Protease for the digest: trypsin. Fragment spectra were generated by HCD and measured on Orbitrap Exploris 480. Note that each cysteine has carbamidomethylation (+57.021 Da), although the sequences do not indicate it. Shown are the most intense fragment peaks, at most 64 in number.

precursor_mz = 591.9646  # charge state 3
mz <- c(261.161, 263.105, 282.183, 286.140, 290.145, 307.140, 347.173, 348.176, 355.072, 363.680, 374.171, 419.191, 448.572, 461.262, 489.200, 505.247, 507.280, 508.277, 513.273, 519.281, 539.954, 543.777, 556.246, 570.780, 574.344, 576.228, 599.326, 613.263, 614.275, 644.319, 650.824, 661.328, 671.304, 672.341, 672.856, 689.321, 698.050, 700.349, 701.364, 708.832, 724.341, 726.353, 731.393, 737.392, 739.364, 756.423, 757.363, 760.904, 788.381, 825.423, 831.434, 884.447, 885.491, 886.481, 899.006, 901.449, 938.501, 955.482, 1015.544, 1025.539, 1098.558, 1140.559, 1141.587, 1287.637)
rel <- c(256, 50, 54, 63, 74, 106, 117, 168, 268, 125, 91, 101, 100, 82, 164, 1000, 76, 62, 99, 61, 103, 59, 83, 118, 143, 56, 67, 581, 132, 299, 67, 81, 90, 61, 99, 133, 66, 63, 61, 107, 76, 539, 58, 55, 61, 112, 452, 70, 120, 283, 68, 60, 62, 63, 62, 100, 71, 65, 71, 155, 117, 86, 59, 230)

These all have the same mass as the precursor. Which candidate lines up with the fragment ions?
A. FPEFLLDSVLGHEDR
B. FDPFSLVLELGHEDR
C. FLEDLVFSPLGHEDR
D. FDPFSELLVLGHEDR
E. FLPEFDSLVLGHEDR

Chosen: E (FLPEFDSLVLGHEDR). b and y ions matched: 11 for A, 8 for B, 9 for C, 10 for D and 18 for E.

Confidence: 0.99
Fragment annotation:
261.161  b2
263.105  int FD
290.145  y2
307.140  y5++
363.680  y6++
374.171  int PEF
419.191  y3
489.200  int PEFD
505.247  y13+++
513.273  y9++
556.246  y4
570.780  y10++
576.228  int PEFDS
613.263  y5
644.319  y11++
708.832  y12++
726.353  y6
757.363  y13++
825.423  y7
938.501  y8
1025.539  y9
1140.559  y10
1287.637  y11